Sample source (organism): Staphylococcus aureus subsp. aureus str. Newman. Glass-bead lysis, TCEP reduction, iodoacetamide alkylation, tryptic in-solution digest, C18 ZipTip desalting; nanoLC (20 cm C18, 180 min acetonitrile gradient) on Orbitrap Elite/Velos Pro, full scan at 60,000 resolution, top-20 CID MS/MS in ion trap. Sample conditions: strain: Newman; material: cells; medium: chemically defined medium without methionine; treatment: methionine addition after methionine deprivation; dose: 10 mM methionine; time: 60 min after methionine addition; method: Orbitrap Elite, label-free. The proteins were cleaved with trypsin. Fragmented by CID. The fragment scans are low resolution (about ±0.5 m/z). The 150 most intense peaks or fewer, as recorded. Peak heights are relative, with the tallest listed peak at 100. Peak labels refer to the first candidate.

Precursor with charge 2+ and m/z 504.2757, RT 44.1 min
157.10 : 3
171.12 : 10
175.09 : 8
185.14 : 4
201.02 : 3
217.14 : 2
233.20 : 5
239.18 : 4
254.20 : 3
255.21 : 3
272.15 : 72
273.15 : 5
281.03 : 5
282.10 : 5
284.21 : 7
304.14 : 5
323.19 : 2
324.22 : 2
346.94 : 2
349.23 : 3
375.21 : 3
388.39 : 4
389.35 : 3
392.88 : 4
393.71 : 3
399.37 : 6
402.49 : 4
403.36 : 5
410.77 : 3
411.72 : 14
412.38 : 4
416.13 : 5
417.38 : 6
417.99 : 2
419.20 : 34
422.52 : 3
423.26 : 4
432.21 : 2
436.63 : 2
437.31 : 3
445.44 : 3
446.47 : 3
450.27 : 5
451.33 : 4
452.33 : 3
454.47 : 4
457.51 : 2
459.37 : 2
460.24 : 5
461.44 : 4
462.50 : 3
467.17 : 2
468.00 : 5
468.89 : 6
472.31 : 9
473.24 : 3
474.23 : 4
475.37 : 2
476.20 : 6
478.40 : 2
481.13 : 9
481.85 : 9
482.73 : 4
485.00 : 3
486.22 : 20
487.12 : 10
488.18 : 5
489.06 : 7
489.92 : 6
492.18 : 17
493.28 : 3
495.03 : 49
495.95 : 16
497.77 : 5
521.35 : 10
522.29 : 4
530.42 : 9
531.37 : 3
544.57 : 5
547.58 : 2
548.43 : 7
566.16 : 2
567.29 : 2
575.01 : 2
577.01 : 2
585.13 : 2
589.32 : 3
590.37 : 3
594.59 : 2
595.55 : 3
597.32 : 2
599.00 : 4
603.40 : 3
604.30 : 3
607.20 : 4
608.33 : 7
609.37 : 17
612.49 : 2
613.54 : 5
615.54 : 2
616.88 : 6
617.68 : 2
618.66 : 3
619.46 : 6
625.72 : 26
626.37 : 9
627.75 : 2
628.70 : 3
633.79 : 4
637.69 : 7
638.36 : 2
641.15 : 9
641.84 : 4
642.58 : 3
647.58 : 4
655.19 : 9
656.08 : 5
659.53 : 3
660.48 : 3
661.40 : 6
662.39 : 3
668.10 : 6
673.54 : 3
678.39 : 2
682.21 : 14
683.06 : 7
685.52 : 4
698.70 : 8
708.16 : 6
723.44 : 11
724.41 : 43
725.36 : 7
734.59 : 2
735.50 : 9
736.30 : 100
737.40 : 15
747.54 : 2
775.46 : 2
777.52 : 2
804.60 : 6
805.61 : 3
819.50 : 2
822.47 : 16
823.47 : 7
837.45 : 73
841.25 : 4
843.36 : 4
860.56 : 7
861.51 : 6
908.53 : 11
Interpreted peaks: 349.23 y3 +TTK, 609.37 y5 +IM[Oxidation], 724.41 y6 +D, 837.45 y7 +I, 419.20 y7^2+, 908.53 y8 +A, 171.12 b2 +VA, 284.21 b3 +I, 495.03 precursor-H2O^2+, 725.36 y6 isotope
Suggested sequence: VAIDIM[Oxidation]TTK (confidence 98%)
PTMs: oxidation on M6
Explained intensity: 23%
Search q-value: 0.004
Source protein: Uridine kinase (udk, A6QHF2)
Location: 191-199
Protein's organism: Staphylococcus aureus
Measured neutral mass: 1006.537 Da
Order taken from the database: I5-M6, T7-K9